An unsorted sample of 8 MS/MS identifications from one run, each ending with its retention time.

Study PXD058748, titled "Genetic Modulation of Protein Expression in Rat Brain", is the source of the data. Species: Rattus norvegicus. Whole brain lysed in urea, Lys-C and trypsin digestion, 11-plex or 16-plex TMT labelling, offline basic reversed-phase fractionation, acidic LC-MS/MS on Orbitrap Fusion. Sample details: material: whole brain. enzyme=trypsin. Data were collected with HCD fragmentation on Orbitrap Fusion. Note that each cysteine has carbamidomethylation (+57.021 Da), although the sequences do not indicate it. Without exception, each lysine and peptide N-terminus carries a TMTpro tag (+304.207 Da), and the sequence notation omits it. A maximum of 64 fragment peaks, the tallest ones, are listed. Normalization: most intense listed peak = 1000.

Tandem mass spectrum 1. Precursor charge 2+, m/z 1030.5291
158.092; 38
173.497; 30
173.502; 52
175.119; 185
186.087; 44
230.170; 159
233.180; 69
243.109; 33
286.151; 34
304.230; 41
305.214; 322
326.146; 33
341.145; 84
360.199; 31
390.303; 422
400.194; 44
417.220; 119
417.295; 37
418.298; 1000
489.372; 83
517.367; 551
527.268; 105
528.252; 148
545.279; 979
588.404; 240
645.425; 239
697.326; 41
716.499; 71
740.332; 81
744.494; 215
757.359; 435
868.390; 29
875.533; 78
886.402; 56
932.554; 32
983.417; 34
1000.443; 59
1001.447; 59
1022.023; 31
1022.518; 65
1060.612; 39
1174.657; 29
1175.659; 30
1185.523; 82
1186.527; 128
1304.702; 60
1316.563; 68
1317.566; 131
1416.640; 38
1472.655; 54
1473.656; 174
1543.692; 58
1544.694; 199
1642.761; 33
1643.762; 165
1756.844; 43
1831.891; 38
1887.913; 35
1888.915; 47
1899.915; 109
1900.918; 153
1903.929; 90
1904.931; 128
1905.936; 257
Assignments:
175.119 y1
360.199 y3
417.220 y4
545.279 y5
757.359 y7
886.402 y8
1000.443 y9
1185.523 y11
1316.563 y12
1472.655 y14
1543.692 y15
1642.761 y16
418.298 b1
517.367 b2
588.404 b3
645.425 b4
744.494 b5
875.533 b6
932.554 b7
1060.612 b8
1174.657 b9
158.092 y1-NH3
286.151 y2-NH3
400.194 y4-NH3
528.252 y5-NH3
740.332 y7-NH3
868.390 y8-H2O
983.417 y9-NH3
390.303 a1
489.372 a2
716.499 a5
1022.023 precursor-NH3^2
186.087 internal GQ
243.109 internal QN
341.145 internal NEP
305.214 tag ion
1001.447 y9 M+1
1022.518 precursor-NH3^2 M+1
1175.659 b9 M+1
Candidate sequences:
1. LVAGVMGQNEPDQGGQR, probability 0.99
Eluted at 50.0 min

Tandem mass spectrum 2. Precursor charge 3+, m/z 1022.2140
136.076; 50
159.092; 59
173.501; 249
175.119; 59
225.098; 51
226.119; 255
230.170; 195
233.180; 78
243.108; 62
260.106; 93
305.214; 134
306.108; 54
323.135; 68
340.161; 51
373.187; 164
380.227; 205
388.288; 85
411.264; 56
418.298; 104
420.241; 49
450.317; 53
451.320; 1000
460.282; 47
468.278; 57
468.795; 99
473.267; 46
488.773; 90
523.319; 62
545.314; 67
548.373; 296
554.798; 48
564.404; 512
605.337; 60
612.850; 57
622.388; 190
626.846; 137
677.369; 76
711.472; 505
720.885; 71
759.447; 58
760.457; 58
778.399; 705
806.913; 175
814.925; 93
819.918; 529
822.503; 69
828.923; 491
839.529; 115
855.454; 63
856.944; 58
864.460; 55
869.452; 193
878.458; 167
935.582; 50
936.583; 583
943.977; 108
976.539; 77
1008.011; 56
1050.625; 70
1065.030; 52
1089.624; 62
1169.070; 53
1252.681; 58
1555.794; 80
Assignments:
451.320 y1
564.404 y2
711.472 y3
839.529 y4
936.583 y5
468.795 y5^2
1050.625 y6
418.298 b1
760.457 b4
976.539 b6
488.773 b6^2
1089.624 b7
545.314 b7^2
1252.681 b8
626.846 b8^2
677.369 b9^2
720.885 b10^2
1555.794 b11
778.399 b11^2
828.923 b12^2
878.458 b13^2
943.977 b14^2
1008.011 b15^2
1065.030 b16^2
822.503 y4-NH3
460.282 y5-NH3^2
819.918 b12-H2O^2
869.452 b13-H2O^2
1169.070 b18-NH3^2
226.119 internal PQ
243.108 internal QN
260.106 internal MQ
340.161 internal QNP
373.187 internal PQF
136.076 imm Y
305.214 tag ion
Candidate sequences:
1. IRGESELYTSDTVMQNPQFIK, probability 0.99
Eluted at 77.5 min

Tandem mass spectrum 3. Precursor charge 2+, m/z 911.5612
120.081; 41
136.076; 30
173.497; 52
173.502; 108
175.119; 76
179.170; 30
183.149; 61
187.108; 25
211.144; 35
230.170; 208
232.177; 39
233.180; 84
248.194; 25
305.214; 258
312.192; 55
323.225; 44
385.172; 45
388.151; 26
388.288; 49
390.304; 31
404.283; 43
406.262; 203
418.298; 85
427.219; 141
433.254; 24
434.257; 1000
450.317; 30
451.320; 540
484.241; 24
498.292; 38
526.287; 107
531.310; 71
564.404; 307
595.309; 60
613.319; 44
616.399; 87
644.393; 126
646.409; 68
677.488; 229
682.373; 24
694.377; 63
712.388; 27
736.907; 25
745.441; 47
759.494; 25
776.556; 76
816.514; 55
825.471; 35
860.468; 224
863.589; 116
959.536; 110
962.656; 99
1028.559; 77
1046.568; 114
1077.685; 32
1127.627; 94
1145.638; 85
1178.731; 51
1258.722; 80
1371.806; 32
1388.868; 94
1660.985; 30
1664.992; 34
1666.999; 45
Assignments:
451.320 y1
564.404 y2
677.488 y3
776.556 y4
863.589 y5
962.656 y6
1077.685 y7
1178.731 y8
646.409 y9^2
1388.868 y10
434.257 b1
531.310 b2
644.393 b3
745.441 b4
860.468 b5
959.536 b6
1046.568 b7
1145.638 b8
1258.722 b9
1371.806 b10
1028.559 b7-H2O
1127.627 b8-H2O
406.262 a1
616.399 a3
183.149 internal PI-CO
187.108 internal VS
211.144 internal PI
312.192 internal PIT
427.219 internal PITD
526.287 internal PITDV
613.319 internal PITDVS
305.214 tag ion
Candidate sequences:
1. EPITDVSVIIK, probability 0.99
Eluted at 88.7 min

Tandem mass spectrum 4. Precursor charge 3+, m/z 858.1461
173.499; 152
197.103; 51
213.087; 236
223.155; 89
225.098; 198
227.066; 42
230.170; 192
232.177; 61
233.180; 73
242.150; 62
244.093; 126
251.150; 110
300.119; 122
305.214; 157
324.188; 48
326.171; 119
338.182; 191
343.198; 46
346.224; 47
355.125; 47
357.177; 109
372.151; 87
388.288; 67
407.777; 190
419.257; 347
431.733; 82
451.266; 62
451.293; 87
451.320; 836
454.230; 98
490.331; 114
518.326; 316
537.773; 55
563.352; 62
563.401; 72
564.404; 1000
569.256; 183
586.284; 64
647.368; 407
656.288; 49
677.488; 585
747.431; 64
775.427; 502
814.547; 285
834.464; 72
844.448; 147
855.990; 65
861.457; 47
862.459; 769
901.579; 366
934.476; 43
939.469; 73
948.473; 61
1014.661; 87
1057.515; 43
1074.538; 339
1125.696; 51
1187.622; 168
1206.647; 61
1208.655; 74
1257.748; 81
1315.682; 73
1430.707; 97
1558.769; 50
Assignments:
451.320 y1
564.404 y2
677.488 y3
814.547 y4
407.777 y4^2
901.579 y5
451.293 y5^2
1014.661 y6
1257.748 y8
855.990 y12^2
419.257 b1
518.326 b2
647.368 b3
775.427 b4
862.459 b5
1074.538 b7
1187.622 b8
1315.682 b9
1430.707 b10
1558.769 b11
948.473 b14^2
1125.696 y7-NH3
563.352 y7-NH3^2
844.448 b5-H2O
1057.515 b7-NH3
939.469 b14-H2O^2
490.331 a2
747.431 a4
834.464 a5
197.103 internal SH-CO
213.087 internal PD
223.155 internal HL-CO
225.098 internal SH
242.150 internal LQ
244.093 internal QD
251.150 internal HL
300.119 internal SPD
326.171 internal PDL
338.182 internal LSH
357.177 internal VEQ
372.151 internal QDQ
451.266 internal LSHL
454.230 internal PDLQ
569.256 internal PDLQD
305.214 tag ion
Candidate sequences:
1. NVEQSPDLQDQLSHLLK, probability 0.99
Eluted at 90.1 min

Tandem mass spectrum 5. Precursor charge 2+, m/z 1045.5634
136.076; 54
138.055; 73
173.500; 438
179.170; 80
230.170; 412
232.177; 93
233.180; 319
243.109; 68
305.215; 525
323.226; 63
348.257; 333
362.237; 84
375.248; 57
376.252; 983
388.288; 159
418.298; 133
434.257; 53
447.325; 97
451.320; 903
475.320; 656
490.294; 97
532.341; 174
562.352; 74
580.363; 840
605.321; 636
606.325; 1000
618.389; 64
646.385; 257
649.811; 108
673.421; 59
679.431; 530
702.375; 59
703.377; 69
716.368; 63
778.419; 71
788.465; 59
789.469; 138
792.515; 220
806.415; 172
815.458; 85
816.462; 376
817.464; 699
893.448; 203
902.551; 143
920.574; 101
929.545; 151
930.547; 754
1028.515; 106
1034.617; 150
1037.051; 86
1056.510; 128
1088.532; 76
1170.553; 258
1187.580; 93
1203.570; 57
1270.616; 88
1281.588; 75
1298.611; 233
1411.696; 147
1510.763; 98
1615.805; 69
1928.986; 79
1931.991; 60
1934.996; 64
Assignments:
451.320 y1
580.363 y2
679.431 y3
792.515 y4
920.574 y5
1034.617 y6
1615.805 y11
376.252 b1
475.320 b2
532.341 b3
646.385 b4
806.415 b5
893.448 b6
1056.510 b7
1170.553 b8
1298.611 b9
1411.696 b10
1510.763 b11
562.352 y2-H2O
1281.588 b9-NH3
348.257 a1
447.325 a2
618.389 a4
778.419 a5
1028.515 a7
1270.616 a9
1037.051 precursor-NH3^2
243.109 internal NQ
136.076 imm Y
305.215 tag ion
Candidate sequences:
1. AVGNCSYNQLVEK, probability 0.99
Eluted at 53.3 min

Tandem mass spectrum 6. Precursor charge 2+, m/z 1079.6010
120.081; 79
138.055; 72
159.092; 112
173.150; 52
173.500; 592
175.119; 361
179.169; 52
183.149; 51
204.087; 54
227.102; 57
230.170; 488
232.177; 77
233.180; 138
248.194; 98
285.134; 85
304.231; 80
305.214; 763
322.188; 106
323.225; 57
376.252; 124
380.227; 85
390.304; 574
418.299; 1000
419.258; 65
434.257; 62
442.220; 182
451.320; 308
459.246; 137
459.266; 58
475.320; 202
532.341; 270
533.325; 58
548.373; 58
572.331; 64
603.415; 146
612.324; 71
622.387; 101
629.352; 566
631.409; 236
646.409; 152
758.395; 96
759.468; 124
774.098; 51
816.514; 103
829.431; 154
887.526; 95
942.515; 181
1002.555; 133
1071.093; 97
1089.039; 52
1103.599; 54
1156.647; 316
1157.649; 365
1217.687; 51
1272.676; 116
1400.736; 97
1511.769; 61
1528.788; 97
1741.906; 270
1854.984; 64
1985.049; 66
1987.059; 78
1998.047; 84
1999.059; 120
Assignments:
175.119 y1
322.188 y2
459.246 y3
572.331 y4
629.352 y5
758.395 y6
829.431 y7
942.515 y8
1156.647 y10
418.299 b1
475.320 b2
532.341 b3
631.409 b4
759.468 b5
887.526 b6
1002.555 b7
1103.599 b8
442.220 y3-NH3
612.324 y5-NH3
390.304 a1
603.415 a4
1071.093 precursor-NH3^2
285.134 internal HF
120.081 imm F
305.214 tag ion
1157.649 y10 M+1
Candidate sequences:
1. IGGVQQDTILAEGLHFR, probability 0.99
Eluted at 88.5 min

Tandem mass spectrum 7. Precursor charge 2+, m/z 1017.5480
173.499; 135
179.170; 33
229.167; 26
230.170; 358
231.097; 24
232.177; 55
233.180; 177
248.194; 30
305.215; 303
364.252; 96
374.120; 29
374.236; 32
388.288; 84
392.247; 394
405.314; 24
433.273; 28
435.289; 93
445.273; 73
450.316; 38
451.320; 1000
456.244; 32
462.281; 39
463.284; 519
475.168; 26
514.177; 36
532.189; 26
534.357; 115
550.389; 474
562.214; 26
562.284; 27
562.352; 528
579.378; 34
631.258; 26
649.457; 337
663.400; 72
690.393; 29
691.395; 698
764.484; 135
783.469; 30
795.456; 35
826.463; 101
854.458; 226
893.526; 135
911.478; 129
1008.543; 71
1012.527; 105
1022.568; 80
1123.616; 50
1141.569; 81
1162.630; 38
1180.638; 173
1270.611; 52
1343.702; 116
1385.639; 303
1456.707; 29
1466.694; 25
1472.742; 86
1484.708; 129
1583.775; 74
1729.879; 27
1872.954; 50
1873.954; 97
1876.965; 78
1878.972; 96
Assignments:
451.320 y1
550.389 y2
649.457 y3
764.484 y4
893.526 y5
1022.568 y6
1123.616 y7
1180.638 y8
1343.702 y9
1472.742 y10
392.247 b1
463.284 b2
562.352 b3
691.395 b4
854.458 b5
911.478 b6
1012.527 b7
1141.569 b8
1270.611 b9
1385.639 b10
1484.708 b11
1583.775 b12
1162.630 y8-H2O
445.273 b2-H2O
1466.694 b11-H2O
364.252 a1
435.289 a2
534.357 a3
663.400 a4
826.463 a5
1456.707 a11
1008.543 precursor-H2O^2
231.097 internal TE
374.120 internal EED
475.168 internal TEED
305.215 tag ion
Candidate sequences:
1. SAVEYGTEEDVVK, probability 0.99
Eluted at 47.5 min

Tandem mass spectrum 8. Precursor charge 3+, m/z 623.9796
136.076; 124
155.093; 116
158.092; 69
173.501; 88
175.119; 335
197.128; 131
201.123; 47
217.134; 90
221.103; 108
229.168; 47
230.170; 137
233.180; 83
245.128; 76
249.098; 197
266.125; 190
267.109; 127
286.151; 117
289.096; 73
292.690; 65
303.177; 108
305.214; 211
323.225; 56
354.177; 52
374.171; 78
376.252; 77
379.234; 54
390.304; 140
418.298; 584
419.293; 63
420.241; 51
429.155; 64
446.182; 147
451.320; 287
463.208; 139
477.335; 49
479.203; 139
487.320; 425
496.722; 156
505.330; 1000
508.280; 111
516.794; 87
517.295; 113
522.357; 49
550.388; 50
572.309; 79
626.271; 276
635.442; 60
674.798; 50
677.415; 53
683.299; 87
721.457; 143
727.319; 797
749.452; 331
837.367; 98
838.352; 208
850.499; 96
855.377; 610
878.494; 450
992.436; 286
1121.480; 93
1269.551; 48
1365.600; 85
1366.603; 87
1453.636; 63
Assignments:
175.119 y1
303.177 y2
463.208 y3
626.271 y4
727.319 y5
855.377 y6
992.436 y7
496.722 y7^2
1121.480 y8
1365.600 y10
683.299 y10^2
418.298 b1
505.330 b2
749.452 b4
878.494 b5
508.280 b6^2
572.309 b7^2
158.092 y1-NH3
286.151 y2-NH3
446.182 y3-NH3
837.367 y6-H2O
838.352 y6-NH3
487.320 b2-H2O
390.304 a1
477.335 a2
721.457 a4
850.499 a5
217.134 internal PF-CO
245.128 internal PF
249.098 internal EH-H2O
266.125 internal HQ
267.109 internal EH
289.096 internal CQ
374.171 internal PFE
136.076 imm Y
305.214 tag ion
1366.603 y10 M+1
Candidate sequences:
1. ISPFEHQTYCQR, probability 0.99
Eluted at 36.9 min